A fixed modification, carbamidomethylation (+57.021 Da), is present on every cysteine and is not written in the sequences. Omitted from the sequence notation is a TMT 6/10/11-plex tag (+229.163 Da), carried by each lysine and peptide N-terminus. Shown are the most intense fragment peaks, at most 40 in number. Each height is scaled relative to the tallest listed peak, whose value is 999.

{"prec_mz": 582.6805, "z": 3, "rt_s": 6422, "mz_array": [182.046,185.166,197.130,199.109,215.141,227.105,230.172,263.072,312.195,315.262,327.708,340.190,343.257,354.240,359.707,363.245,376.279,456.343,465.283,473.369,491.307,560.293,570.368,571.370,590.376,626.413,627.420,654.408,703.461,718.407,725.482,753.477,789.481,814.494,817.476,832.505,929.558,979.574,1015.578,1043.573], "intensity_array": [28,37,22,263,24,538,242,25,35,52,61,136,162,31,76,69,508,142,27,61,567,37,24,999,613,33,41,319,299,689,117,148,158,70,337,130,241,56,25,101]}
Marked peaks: y1 = 376.279 | y2 = 491.307 | y3 = 590.376 | y4 = 703.461 | y5 = 832.505 | y6 = 929.558 | y6²⁺ = 465.283 | b1 = 343.257 | b2 = 456.343 | b3 = 571.370 | b4 = 718.407 | b5 = 817.476 | b7 = 1043.573 | y5-H2O = 814.494 | b4-CH4SO = 654.408 | b5-CH4SO = 753.477 | b7-CH4SO = 979.574 | a1 = 315.262 | a5 = 789.481 | a7 = 1015.578 | internal VP = 197.130 | internal PE-CO = 199.109 | internal PE = 227.105 | internal DM(ox) = 263.072 | internal PEI = 340.190 | intact tag = 230.172
Interpretation: LLDM(ox)VPEIVDK
Est. probability: 99%
Formula: C73[13C]8H138N14[15N]2O23S
Error: +8.4 ppm
Explained intensity: 91%
Bond coverage: 10 of 10
From protein: Sporulation protein YtfJ (Dhaf_0908, B8FY84)
Protein's organism: Desulfitobacterium hafniense
Measured neutral mass: 1745.020 Da
Residues whose order the peaks leave open: none

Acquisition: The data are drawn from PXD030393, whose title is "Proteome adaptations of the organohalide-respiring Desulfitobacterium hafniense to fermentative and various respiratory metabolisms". Origin (species): Desulfitobacterium hafniense DCB-2. Conditions of this sample: strain: DCB-2; material: cells; extract: OFF-Gel peptide fraction; fraction: 01. Protease: trypsin. Fragmentation was carried out by HCD, with Orbitrap Fusion Lumos as the instrument.